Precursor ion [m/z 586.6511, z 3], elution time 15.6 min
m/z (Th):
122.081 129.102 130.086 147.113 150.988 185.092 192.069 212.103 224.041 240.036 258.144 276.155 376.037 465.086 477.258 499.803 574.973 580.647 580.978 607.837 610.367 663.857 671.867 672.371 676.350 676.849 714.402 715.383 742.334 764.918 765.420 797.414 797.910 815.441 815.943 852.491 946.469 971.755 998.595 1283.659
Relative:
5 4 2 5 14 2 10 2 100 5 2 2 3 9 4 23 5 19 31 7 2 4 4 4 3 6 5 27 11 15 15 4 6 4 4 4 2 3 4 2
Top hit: QTVSQTDKRPVELEK (prob. 0.99)
Matched intensity: 55%
Bond coverage: 9 of 14
Neutral mass: 1756.931 Da
Marked peaks: 129.102 y1-H2O, 130.086 y1-NH3, 147.113 y1, 212.103 b2-H2O, 258.144 y2-H2O, 276.155 y2, 477.258 y12³⁺, 499.803 y8²⁺, 580.647 precursor-H2O³⁺, 580.978 precursor-NH3³⁺, 607.837 y10²⁺, 671.867 y11²⁺, 672.371 y11²⁺ M+1, 676.350 b12-H2O²⁺, 714.402 y6, 715.383 y12²⁺, 742.334 b7-H2O, 764.918 y13²⁺, 765.420 y13²⁺ M+1, 797.414 b14-H2O²⁺, 797.910 b14-NH3²⁺, 815.441 y14²⁺, 815.943 y14²⁺ M+1, 852.491 y7-H2O, 998.595 y8

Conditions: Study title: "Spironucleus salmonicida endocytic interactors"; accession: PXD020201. Material from Spironucleus salmonicida was analysed. Sample details: extract: native anti-HA co-immunoprecipitation eluate. enzyme=trypsin. Recorded on Orbitrap Fusion Lumos.